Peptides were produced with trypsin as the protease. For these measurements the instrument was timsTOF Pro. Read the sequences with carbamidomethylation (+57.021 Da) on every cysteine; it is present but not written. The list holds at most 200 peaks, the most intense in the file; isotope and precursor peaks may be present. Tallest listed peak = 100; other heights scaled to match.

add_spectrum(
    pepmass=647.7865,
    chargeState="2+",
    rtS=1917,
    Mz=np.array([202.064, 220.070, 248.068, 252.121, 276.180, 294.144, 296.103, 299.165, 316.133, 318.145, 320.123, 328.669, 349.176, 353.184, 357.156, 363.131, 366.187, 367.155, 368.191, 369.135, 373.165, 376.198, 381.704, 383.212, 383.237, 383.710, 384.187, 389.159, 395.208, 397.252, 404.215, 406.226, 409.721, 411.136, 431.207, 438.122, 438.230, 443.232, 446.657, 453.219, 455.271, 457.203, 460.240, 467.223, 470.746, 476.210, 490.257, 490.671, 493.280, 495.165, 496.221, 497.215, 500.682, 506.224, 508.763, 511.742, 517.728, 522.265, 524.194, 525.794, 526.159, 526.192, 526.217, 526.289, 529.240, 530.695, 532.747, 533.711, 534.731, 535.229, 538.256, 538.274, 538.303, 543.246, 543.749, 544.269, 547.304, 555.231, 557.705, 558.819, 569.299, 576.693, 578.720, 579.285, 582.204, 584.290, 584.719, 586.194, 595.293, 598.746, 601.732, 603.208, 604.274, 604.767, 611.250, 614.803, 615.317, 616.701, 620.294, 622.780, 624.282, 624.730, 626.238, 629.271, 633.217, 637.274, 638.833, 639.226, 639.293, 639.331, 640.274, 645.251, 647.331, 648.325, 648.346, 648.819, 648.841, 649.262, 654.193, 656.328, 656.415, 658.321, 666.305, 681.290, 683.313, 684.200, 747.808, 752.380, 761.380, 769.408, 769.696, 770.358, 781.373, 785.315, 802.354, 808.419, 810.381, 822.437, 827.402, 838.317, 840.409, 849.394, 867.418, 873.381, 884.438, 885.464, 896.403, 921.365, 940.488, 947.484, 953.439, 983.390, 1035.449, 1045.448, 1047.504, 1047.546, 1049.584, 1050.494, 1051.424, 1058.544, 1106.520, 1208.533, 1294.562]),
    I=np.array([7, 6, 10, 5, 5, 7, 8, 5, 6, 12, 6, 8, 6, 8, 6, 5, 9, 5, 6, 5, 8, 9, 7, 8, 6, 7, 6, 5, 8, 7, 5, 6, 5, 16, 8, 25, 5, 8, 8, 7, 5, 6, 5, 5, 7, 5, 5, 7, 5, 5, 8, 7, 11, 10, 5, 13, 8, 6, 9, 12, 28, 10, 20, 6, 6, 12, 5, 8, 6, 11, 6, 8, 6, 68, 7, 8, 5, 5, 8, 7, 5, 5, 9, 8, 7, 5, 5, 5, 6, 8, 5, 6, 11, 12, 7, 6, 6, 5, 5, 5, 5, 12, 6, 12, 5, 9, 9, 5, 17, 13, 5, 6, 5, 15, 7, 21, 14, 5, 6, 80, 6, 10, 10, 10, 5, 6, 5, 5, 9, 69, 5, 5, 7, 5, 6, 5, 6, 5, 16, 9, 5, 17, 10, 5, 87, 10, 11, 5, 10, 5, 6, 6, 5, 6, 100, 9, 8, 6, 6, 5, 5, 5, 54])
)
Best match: SCYDLLCHAR
Probability: 99%
PTMs: only the fixed ones; Molecular formula: C53H83N17O17S2; Explained intensity: 37%; Bonds covered: 7 of 9; Measured neutral mass: 1293.558 Da; Order not fixed by the main ion series: H8-R10
Identified fragments: 220.070: a(2), 248.068: b(2), 328.669: y(5)++, 366.187: y(3)-NH3, 369.135: int. CHA, 383.212: y(3), 411.136: b(3), 526.159: b(4), 526.217: y(4)-NH3, 543.246: y(4), 604.274: y(9)++, 639.293: y(5)-NH3, 656.328: y(5), 752.380: y(6)-NH3, 769.408: y(6), 867.418: y(7)-NH3, 884.438: y(7), 1047.504: y(8), 1294.562: prec